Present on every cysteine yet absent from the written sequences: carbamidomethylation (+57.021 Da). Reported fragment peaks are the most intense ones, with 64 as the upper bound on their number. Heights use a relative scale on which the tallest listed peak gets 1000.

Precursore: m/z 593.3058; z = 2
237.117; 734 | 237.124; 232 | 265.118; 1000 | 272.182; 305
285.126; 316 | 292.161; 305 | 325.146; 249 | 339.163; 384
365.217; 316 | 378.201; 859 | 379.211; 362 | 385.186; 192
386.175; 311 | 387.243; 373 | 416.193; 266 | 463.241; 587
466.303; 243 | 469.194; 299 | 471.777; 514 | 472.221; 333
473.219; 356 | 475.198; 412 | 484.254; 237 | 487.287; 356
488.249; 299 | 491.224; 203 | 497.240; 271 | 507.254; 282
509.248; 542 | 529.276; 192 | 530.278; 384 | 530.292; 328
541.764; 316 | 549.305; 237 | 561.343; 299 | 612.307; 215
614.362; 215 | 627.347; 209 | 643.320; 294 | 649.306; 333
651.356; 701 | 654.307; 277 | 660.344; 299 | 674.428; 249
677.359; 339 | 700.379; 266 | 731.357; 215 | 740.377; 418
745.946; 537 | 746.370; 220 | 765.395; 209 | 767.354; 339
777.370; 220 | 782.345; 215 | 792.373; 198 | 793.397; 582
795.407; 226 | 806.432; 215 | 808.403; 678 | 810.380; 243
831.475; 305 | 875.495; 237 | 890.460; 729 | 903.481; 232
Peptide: TYLMGLNINF, probability 99%
Elemental formula: C55H84N12O15S | Precursor error: +6.0 ppm | Bond coverage: 5 of 9 | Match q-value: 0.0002 | Taxon: Flavobacterium johnsoniae | Order not shown by the fragments: T1-Y2, G5-L6, I8-F10
Peak annotations:
265.118 → b2
378.201 → b3
808.403 → y7
793.397 → b7
677.359 → y6
507.254 → y4
416.193 → int. MGLN
237.124 → a2
765.395 → a7

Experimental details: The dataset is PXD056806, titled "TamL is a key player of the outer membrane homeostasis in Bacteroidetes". Sample: Flavobacterium johnsoniae. Conditions of this sample: medium: CYE medium. For digestion, trypsin was used. Acquisition instrument: timsTOF Pro.